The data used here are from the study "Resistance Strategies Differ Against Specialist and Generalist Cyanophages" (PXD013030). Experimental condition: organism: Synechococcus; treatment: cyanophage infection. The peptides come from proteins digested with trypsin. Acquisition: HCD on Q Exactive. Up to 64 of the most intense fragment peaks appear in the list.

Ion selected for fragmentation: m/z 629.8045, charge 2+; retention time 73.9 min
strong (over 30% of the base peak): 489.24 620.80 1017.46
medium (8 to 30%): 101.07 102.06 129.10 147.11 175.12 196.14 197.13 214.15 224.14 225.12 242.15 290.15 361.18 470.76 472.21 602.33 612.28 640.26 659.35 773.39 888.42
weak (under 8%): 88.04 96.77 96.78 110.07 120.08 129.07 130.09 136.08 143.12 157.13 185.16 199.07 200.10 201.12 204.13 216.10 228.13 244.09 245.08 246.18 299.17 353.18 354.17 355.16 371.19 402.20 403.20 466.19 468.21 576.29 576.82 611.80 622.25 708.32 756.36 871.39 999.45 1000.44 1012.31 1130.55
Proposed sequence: QLEDNGIQADR, 0.99
Modifications: none
Calculated monoisotopic mass: 1257.5949 Da
Precursor error: -0.4 ppm
Bonds covered: 10 of 10
Precursor neutral mass: 1257.594 Da
Order not fixed by the main ion series: none
Identified fragments: 88.04 imm D, 101.07 a1, 102.06 imm E, 175.12 y1, 200.10 internal QA, 214.15 a2, 224.14 b2-H2O, 225.12 b2-NH3, 242.15 b2, 245.08 internal ED, 290.15 y2, 299.17 internal GIQ, 353.18 b3-H2O, 354.17 b3-NH3, 361.18 y3, 371.19 b3, 468.21 b4-H2O, 472.21 y4-NH3, 489.24 y4, 602.33 y5, 620.80 prec-H2O 2+, 640.26 b6-NH3, 659.35 y6, 756.36 y7-NH3, 773.39 y7, 871.39 y8-NH3, 888.42 y8, 999.45 y9-H2O, 1000.44 y9-NH3, 1017.46 y9, 1130.55 y10